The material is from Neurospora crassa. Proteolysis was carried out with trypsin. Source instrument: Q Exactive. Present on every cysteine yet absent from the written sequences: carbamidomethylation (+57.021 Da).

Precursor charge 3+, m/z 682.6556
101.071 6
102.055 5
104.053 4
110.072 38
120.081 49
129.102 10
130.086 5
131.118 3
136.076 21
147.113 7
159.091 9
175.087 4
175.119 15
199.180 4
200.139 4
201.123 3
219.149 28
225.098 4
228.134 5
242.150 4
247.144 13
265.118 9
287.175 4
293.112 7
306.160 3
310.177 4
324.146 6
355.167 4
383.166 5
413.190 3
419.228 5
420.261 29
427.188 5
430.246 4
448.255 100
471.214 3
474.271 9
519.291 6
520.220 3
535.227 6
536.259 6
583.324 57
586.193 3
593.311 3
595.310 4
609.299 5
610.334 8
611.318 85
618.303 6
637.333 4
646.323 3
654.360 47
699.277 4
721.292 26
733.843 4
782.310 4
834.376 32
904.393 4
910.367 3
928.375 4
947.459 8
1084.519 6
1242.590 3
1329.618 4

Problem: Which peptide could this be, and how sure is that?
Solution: FVFWHSSAHILGEACER 0.99

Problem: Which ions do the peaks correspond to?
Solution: imm. E = 102.055; imm. H = 110.072; imm. F = 120.081; imm. W = 159.091; y1 = 175.119; a2 = 219.149; b2 = 247.144; internal HSSA = 383.166; internal FWH = 471.214; y4 = 535.227; y6 = 721.292; y13^2 = 733.843; y7 = 834.376; y8 = 947.459; y9 = 1084.519; y11 = 1242.590; y12 = 1329.618

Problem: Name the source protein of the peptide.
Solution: threonine--tRNA ligase (NCU02380, V5IKE8), residues 148 to 164.

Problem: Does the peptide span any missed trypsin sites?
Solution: None were missed.

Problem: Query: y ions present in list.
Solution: y1, y4, y6, y7, y8, y9, y11, y12 and y13.